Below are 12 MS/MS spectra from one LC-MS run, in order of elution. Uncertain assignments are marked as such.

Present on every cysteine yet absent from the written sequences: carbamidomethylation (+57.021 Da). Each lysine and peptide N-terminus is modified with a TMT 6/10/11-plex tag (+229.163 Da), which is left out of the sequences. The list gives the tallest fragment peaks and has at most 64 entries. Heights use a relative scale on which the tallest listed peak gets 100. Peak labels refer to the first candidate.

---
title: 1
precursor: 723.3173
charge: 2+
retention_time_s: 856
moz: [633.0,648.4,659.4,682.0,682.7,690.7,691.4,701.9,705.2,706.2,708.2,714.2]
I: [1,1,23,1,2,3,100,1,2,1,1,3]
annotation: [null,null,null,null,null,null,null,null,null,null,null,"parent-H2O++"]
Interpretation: ELSM[Oxidation]CEM[Oxidation]ER (confidence 60%); else other (confidence 40%)

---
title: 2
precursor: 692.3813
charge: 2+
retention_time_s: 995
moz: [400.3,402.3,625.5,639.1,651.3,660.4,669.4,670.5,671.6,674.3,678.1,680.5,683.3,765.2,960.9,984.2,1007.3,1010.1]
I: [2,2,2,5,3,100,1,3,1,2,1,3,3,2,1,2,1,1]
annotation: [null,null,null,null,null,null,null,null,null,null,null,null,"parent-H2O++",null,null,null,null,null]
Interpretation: M[Oxidation]LESSSQK (confidence 90%)

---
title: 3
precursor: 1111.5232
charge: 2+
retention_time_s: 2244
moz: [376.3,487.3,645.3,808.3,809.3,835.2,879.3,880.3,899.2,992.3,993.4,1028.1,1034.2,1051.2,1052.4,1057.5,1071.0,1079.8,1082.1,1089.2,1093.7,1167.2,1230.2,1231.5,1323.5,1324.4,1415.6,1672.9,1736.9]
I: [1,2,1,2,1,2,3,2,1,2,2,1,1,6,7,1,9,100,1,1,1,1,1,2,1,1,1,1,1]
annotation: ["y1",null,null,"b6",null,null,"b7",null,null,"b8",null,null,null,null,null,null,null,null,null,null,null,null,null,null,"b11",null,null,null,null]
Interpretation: AGEGTYALDSESCM[Oxidation]EK (confidence 90%)

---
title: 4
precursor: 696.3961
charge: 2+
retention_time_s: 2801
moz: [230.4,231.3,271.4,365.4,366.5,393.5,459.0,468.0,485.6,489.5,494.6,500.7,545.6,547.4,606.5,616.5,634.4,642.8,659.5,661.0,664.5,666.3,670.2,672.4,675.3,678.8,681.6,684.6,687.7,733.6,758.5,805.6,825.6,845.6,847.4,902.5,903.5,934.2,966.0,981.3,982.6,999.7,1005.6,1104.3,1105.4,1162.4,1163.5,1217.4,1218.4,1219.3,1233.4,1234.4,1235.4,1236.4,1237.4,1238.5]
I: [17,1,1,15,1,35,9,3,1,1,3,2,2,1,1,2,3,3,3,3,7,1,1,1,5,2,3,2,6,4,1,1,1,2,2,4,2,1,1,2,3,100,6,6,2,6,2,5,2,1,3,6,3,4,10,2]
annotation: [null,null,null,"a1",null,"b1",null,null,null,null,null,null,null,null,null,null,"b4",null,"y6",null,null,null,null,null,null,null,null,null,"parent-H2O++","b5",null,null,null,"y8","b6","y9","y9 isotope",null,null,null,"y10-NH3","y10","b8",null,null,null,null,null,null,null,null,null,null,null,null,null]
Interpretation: YPGSVNSAVLR (confidence 99%)

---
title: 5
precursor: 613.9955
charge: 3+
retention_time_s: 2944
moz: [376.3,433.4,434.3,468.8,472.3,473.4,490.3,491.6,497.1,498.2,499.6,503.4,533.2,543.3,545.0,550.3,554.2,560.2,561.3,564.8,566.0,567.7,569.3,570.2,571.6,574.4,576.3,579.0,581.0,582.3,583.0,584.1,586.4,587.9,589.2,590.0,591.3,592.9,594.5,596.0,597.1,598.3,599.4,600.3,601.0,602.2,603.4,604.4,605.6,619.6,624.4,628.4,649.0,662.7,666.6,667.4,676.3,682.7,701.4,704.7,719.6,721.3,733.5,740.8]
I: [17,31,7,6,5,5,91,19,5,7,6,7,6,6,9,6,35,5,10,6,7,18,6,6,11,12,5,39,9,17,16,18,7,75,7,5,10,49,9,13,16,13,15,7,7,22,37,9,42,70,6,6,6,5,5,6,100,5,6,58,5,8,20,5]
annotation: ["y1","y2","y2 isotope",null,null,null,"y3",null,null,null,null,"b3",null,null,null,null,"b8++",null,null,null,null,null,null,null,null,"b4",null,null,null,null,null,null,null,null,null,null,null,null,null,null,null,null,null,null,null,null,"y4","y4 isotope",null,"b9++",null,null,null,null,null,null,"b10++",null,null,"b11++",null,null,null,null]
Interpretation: SSVAM[Oxidation]QEQMLGGK (confidence 95%)

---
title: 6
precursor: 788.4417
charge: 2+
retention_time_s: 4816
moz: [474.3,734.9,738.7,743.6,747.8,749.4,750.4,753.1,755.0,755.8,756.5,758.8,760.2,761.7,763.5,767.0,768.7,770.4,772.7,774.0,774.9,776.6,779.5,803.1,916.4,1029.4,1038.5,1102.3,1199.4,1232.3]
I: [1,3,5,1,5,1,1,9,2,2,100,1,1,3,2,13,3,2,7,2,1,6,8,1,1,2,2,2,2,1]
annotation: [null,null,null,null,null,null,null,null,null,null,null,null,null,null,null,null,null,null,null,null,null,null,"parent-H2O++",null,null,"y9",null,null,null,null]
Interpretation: M[Oxidation]AVILSLEQGNR (confidence 90%)

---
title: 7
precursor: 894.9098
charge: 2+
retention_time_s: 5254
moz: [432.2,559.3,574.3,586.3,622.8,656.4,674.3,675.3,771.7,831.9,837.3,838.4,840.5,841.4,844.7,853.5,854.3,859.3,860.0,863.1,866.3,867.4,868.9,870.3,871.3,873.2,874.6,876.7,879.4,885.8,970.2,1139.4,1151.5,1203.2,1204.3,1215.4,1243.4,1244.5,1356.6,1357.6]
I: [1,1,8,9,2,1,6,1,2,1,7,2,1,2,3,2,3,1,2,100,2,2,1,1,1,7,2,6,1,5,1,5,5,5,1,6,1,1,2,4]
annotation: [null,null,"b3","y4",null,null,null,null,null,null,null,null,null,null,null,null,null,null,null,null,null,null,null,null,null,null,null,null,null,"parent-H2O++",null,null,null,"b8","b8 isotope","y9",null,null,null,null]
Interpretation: QTDFGM[Oxidation]YDYFTR (confidence 60%); else other (confidence 40%)

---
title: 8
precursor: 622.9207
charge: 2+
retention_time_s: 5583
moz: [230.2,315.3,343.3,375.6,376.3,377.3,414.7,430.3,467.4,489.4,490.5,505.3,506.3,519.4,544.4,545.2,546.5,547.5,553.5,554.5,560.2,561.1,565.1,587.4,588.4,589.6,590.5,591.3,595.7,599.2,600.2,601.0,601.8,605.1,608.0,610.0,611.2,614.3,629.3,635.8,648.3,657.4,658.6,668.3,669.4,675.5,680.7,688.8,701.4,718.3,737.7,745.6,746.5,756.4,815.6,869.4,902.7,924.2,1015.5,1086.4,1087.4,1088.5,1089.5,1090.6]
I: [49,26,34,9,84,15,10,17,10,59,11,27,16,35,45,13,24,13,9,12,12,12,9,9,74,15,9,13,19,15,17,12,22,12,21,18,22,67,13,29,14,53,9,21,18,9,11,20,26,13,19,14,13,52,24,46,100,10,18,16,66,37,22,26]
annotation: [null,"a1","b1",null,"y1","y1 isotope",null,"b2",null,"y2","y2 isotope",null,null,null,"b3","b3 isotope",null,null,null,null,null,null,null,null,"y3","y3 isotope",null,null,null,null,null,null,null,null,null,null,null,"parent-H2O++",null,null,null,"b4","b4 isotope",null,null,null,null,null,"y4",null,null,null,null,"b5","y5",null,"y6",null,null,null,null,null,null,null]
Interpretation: LSNIVLK (confidence 80%); else ISNIVIK (confidence 20%)

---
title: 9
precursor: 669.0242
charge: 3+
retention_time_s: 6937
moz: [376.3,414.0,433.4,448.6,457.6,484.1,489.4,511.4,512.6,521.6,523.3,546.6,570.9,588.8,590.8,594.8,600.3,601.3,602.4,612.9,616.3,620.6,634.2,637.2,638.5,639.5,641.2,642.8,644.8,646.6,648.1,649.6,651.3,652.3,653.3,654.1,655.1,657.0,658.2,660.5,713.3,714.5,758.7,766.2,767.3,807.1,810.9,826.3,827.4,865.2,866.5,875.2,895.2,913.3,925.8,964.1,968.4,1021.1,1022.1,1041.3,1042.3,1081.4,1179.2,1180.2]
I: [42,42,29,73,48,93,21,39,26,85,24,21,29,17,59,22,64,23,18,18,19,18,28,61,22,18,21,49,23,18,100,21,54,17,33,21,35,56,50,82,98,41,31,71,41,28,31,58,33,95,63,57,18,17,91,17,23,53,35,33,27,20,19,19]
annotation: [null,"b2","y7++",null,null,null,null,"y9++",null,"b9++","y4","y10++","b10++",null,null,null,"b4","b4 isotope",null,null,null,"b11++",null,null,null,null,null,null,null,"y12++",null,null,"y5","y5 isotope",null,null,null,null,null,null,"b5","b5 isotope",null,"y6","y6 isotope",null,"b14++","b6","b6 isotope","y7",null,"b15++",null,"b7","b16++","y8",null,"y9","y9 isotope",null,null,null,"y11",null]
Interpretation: AIGELLSAGVVDQHETH (confidence 99%)

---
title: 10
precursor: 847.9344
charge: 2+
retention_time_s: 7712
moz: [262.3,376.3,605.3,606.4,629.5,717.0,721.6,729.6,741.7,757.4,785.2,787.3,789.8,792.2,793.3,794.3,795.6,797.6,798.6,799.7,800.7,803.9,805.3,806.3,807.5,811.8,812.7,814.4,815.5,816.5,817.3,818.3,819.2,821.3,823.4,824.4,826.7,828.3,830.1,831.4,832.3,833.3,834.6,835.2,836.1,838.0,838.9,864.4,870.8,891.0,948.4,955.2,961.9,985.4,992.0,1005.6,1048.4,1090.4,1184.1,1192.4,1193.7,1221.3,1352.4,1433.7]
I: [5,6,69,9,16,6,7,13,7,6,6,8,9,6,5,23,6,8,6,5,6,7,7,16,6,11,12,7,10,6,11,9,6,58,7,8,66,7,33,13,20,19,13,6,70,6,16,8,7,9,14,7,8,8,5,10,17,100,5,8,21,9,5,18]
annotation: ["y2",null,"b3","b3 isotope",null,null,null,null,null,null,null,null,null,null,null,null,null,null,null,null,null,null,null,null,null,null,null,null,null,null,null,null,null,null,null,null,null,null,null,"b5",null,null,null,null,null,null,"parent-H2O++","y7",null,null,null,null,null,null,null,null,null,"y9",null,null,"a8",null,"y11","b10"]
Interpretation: LFDPEYLNPDSR (confidence 90%)

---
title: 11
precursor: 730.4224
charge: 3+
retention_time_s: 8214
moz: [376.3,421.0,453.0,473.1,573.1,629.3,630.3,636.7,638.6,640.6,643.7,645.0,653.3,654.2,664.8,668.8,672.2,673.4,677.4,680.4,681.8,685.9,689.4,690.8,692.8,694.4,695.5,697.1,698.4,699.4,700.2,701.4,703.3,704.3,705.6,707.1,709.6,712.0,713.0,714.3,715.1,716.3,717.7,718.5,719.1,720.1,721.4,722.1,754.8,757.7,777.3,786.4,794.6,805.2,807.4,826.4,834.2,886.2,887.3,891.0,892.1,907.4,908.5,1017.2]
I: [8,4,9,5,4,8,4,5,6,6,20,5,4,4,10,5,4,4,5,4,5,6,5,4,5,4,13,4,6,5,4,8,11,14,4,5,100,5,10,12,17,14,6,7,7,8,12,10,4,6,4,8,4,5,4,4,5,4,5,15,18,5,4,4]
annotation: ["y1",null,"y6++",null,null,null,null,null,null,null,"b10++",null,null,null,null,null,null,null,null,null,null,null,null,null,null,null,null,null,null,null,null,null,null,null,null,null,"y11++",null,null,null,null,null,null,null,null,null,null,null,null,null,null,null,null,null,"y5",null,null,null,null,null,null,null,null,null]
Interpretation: GRELSLVGPFPGLNM[Oxidation]K (confidence 98%)

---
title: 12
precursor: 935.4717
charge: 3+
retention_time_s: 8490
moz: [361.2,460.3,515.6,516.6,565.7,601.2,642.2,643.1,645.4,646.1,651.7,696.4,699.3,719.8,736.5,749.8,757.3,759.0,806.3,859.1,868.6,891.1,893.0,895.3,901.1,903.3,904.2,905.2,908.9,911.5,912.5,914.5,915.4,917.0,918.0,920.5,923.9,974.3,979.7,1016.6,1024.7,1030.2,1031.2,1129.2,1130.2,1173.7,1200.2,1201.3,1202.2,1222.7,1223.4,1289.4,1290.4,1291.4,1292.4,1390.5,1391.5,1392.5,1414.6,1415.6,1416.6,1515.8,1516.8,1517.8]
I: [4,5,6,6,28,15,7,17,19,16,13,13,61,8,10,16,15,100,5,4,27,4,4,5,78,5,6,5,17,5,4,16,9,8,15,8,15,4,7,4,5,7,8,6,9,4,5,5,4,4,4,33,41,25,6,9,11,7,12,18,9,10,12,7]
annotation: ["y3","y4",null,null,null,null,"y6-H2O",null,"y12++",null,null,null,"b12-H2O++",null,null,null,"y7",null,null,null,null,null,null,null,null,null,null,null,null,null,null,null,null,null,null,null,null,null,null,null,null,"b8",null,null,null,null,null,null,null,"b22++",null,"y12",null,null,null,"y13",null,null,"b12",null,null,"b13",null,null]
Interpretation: DPSM[Oxidation]SPLGVATLTPSSTCPSLVEGR (confidence 90%)

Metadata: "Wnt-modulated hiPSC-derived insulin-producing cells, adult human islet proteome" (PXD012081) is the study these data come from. Sample source (organism): Homo sapiens. The study tests whether modulating Wnt signalling (WNT3A, WNT4, WNT5A, WNT5B, WNT5A plus WNT5B, or the tankyrase inhibitor G007-LK) helps hiPSC-derived stage 7 insulin-producing cells mature toward adult human islets. Cells from three hiPSC lines at stages S6, S7 day 7, S7 day 14 and Wnt-modulated S7 cells, together with pooled adult human islets, were compared by TMT 11-plex global proteomics. Each LC-MS run is one basic-pH fraction of a multiplexed pool, so each run holds all conditions. Sample conditions: run type: fraction series; material: hiPSC-derived pancreatic endocrine cells and adult pancreatic islets (mixed in TMT pool); extract: basic pH reversed-phase peptide fraction. Proteins were cut into peptides with trypsin. Instrument = Orbitrap Fusion; fragmentation = CID. The fragment scans are low resolution (about ±0.5 m/z).